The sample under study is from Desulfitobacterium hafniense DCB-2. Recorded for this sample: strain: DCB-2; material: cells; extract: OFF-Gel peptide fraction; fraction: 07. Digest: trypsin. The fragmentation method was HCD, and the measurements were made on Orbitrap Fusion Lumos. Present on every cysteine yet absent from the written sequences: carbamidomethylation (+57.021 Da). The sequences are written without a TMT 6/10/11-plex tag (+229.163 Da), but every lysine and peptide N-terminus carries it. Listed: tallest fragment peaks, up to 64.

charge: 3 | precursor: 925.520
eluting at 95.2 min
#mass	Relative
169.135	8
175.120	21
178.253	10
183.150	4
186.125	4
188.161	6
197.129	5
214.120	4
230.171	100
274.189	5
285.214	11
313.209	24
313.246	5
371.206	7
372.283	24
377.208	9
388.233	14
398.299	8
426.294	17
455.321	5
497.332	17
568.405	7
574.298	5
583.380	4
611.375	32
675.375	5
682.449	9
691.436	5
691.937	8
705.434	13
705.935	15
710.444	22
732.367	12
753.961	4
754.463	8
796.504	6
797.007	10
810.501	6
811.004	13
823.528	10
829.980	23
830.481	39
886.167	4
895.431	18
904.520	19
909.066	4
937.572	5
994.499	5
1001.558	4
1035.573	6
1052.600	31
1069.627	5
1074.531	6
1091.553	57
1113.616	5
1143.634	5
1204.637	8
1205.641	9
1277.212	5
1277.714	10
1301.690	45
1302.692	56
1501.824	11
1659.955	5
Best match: M(+15.99)IANVLNDKPLPVYGTGENVR - very strong, 99%
Formula: C117[13C]8H206N30[15N]2O36S
Monoisotopic mass: 2773.5202 Da
Intensity explained: 66%
Cleavages seen: 13 of 20
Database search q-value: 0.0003
From protein: dTDP-glucose 4,6-dehydratase (Dhaf_4468, B8FVR9)
Organism: Desulfitobacterium hafniense
Specificity: one end was not made by the enzyme
Annotated peaks:
- y1, 175.12
- whole tag, 230.17
- y2, 274.19
- y3-NH3, 371.21
- b1, 377.21
- y3, 388.23
- b2-CH4SO, 426.29
- b3-CH4SO, 497.33
- int(KPL), 568.41
- y5, 574.30
- b4-CH4SO, 611.38
- b4, 675.38
- b5-CH4SO, 710.44
- y7, 732.37
- b6-CH4SO, 823.53
- y13^2, 829.98
- y13^2 13C, 830.48
- y8, 895.43
- b7-CH4SO, 937.57
- y9, 994.50
- b8-CH4SO, 1052.60
- y10-NH3, 1074.53
- y10, 1091.55
- y11, 1204.64
- y11 13C, 1205.64
- y12, 1301.69
- y12 13C, 1302.69